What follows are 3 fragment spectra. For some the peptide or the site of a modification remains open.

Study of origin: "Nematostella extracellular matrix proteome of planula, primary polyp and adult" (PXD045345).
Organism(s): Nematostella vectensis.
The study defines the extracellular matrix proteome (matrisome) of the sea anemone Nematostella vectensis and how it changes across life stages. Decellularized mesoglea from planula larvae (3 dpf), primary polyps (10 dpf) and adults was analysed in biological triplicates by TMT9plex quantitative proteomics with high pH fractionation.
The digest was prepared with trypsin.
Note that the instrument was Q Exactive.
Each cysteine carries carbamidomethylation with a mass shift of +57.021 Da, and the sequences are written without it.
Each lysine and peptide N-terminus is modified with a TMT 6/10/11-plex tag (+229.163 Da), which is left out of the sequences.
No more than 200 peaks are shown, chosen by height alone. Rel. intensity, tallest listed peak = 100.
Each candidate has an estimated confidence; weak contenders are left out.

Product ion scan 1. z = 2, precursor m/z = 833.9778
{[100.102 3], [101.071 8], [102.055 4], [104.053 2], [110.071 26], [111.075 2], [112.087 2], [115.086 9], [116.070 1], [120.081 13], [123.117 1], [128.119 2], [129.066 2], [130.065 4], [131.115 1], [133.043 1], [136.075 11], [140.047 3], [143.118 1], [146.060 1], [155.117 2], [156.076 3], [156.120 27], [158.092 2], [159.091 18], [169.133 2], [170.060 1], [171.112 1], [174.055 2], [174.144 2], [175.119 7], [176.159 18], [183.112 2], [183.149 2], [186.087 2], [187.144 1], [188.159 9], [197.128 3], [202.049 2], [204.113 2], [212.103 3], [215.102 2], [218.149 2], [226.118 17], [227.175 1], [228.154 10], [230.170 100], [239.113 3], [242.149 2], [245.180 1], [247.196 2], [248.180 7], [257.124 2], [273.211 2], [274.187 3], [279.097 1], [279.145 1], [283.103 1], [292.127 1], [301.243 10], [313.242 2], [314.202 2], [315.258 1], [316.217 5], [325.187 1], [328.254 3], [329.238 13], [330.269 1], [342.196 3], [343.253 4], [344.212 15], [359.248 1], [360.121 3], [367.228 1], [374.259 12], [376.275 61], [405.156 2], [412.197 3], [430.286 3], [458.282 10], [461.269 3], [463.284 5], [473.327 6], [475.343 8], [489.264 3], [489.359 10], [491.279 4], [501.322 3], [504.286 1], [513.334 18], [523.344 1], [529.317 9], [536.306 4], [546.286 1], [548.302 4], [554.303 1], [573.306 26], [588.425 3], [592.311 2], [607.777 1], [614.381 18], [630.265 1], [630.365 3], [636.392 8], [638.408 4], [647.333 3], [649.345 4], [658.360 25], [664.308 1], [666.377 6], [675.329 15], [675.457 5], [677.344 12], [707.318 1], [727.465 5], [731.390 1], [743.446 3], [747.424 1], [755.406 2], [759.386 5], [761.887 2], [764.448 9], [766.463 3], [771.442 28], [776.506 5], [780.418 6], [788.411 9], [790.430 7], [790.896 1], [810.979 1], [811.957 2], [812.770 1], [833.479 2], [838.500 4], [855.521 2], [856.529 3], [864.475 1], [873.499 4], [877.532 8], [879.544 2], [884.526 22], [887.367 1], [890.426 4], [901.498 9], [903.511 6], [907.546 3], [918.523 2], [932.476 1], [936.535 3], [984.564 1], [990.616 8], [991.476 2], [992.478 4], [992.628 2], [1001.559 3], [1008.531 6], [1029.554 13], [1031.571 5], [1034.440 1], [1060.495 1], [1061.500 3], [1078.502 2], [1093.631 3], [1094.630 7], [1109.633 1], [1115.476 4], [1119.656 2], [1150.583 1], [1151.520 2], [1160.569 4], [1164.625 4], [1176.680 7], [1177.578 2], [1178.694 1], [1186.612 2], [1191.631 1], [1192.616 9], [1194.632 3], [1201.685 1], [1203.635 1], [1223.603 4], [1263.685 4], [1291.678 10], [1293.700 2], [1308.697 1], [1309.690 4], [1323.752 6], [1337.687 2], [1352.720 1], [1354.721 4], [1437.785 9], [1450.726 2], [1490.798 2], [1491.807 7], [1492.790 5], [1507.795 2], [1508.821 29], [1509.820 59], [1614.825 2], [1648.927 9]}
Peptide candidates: {"VEDWMTSVLK picked at isotope +1": "90%"}
Measured neutral mass: 1665.941 Da (M+1 peak)
Assignments: 230.170 [intact tag], 376.275 [y1], 573.306 [b3], 159.091 [W immonium], 329.238 [b1], 458.282 [b2], 489.359 [y2], 301.243 [a1], 1094.630 [y7 isotope], 776.506 [y5], 675.457 [y4], 759.386 [b4], 102.055 [E immonium], 890.426 [b5], 992.478 [b6 isotope], 430.286 [a2], 1093.631 [y7], 1061.500 [b7-H2O isotope], 907.546 [y6], 588.425 [y3], 1078.502 [b7], 1337.687 [y9], 104.053 [M immonium], 1177.578 [b8], 991.476 [b6], 1060.495 [b7-H2O], 359.248 [y1-NH3], 731.390 [a4], 1191.631 [y8-NH3]

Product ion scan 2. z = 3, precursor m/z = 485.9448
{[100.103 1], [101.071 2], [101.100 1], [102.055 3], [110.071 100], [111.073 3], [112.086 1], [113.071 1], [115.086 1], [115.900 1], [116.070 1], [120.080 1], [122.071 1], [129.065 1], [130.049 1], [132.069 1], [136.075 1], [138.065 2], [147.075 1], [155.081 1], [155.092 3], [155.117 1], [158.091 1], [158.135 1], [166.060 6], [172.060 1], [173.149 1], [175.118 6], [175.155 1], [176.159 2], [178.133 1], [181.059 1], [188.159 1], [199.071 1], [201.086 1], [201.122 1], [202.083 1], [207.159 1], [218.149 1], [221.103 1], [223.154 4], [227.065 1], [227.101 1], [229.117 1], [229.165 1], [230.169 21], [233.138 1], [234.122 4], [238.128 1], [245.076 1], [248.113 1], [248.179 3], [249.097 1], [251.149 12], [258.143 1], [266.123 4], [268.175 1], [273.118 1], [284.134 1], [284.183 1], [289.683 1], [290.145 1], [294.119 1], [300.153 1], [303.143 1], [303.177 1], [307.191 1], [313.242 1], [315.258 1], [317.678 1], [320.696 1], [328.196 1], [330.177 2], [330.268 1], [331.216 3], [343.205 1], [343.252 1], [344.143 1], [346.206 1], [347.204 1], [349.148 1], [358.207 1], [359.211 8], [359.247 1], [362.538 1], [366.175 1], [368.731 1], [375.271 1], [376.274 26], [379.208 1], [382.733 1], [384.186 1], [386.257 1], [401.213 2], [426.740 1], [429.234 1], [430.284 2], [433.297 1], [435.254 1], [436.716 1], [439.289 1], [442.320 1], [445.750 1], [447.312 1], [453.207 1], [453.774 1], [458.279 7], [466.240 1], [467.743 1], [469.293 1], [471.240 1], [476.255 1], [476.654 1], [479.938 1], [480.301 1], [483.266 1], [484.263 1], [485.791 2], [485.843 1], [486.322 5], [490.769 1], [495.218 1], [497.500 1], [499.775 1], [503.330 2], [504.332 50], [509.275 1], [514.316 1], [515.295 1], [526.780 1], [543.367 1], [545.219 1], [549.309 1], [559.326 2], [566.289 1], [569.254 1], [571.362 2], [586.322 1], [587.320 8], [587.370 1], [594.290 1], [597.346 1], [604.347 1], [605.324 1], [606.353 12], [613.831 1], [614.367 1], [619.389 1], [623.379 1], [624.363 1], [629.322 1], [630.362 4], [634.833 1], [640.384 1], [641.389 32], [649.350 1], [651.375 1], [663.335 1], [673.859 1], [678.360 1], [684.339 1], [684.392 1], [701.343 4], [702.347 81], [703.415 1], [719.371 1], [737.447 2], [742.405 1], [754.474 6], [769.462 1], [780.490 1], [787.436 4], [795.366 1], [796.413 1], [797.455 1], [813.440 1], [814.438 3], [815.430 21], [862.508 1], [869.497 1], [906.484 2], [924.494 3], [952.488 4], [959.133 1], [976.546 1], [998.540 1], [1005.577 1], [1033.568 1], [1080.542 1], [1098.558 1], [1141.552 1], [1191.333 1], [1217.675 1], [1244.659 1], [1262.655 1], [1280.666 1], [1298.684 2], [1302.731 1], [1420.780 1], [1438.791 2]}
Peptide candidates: no confident match
Measured neutral mass: 1454.813 Da

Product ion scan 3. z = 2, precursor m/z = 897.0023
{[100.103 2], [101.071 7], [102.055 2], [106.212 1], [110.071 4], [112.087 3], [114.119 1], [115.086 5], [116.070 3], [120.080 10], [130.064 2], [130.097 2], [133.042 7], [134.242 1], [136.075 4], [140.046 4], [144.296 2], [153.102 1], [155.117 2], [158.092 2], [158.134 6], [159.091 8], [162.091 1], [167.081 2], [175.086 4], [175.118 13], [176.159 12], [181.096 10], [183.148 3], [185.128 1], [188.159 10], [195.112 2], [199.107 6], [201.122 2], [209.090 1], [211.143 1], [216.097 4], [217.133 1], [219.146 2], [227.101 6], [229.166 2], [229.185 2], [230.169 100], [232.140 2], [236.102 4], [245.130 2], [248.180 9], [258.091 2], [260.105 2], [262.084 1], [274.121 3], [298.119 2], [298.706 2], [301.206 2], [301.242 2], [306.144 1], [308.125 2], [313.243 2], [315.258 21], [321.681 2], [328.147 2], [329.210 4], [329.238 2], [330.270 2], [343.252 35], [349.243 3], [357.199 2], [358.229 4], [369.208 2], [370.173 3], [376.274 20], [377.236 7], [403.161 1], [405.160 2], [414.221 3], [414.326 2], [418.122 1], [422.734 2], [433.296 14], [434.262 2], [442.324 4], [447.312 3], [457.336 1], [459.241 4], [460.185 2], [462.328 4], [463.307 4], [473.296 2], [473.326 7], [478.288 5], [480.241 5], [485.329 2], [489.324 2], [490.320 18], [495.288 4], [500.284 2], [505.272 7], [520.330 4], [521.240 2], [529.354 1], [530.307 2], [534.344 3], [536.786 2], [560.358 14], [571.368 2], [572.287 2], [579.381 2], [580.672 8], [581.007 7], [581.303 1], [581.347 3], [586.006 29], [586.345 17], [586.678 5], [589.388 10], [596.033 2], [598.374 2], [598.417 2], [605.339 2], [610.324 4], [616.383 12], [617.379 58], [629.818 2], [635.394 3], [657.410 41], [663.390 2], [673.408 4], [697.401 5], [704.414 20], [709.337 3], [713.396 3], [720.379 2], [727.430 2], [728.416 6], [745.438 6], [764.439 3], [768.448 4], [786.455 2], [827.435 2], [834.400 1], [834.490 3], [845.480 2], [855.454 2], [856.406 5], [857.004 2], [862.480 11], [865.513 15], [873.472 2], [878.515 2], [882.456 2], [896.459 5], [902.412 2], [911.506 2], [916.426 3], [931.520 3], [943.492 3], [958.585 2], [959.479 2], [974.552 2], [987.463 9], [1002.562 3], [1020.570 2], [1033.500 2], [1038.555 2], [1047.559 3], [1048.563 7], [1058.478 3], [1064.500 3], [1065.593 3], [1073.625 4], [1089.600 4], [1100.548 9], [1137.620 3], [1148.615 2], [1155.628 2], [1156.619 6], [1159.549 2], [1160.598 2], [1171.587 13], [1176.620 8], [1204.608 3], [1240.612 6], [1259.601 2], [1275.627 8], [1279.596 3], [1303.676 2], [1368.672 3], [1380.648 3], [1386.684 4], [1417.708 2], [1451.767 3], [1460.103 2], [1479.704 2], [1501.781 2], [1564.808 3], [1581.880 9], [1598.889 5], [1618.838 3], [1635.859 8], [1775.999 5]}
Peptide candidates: {"LFVDSAWQPSGK": "99%"}
Measured neutral mass: 1791.990 Da
Assignments: 230.169 [intact tag], 617.379 [y4], 343.252 [b1], 315.258 [a1], 704.414 [b4], 376.274 [y1], 490.320 [b2], 433.296 [y2], 862.480 [b6], 120.080 [F immonium], 589.388 [b3], 1176.620 [b8], 159.091 [W immonium], 101.071 [Q immonium], 1048.563 [b7], 728.416 [y5-NH3], 745.438 [y5], 520.330 [y3], 462.328 [a2], 1002.562 [y7], 834.490 [a6], 370.173 [int(QPSG)], 1204.608 [y9], 931.520 [y6], 727.430 [y5-H2O], 1020.570 [a7], 1303.676 [y10], 536.786 [y8-NH3 2+]